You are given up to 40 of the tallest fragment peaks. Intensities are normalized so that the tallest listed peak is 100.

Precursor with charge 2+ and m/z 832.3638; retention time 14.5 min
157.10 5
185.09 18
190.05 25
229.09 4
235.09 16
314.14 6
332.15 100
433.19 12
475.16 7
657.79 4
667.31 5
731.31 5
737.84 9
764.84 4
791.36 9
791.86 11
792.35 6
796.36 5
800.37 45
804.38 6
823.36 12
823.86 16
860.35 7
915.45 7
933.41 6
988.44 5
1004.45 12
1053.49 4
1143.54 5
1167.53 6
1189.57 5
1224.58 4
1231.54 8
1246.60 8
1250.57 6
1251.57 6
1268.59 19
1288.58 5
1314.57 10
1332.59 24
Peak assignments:
| m/z | ion |
|---|---|
| 332.15 | y3 |
| 800.37 | prec-CH4SO^2 |
| 190.05 | b1 |
| 1332.59 | b12 |
| 1268.59 | b12-CH4SO |
| 185.09 | PS internal |
| 235.09 | y2 |
| 823.86 | prec-NH3^2 |
| 433.19 | y4 |
| 823.36 | prec-H2O^2 |
| 1004.45 | y9 |
| 1314.57 | b12-H2O |
| 737.84 | y14^2 |
| 1231.54 | b11 |
| 1246.60 | y12 |
| 860.35 | b8 |
| 475.16 | b4 |
| 314.14 | y3-H2O |
| 804.38 | y7 |
| 1167.53 | b11-CH4SO |
| 933.41 | y8 |
| 1189.57 | y11 |
| 157.10 | PS-CO internal |
| 731.31 | b7 |
| 988.44 | b9 |
| 796.36 | b8-CH4SO |
| 229.09 | NN internal |
| 1053.49 | b10-CH4SO |
| 657.79 | b12-H2O^2 |
Suggested sequence: [Acetyl]-M[Oxidation]NNGGKAEKENTPSE [0.99]
Elemental formula: C65H106N20O29S; Calculated monoisotopic mass: 1662.7155 Da; Precursor error: -1.5 ppm; Cleavages seen: 10 of 14; From protein: RNA-binding protein with multiple splicing (RBPMS, Q93062); Precursor neutral mass: 1662.713 Da; Stretches of unproven order: G5-K6, E10-N11, S14-E15

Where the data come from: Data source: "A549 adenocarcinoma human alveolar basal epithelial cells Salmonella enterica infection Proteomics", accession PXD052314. Organisms in this study: Escherichia coli and Homo sapiens. Recorded for this sample: strain: A549; material: cells. Undigested sample; no protease applied. Instrument used: Orbitrap Exploris 480. Fragmentation used: HCD.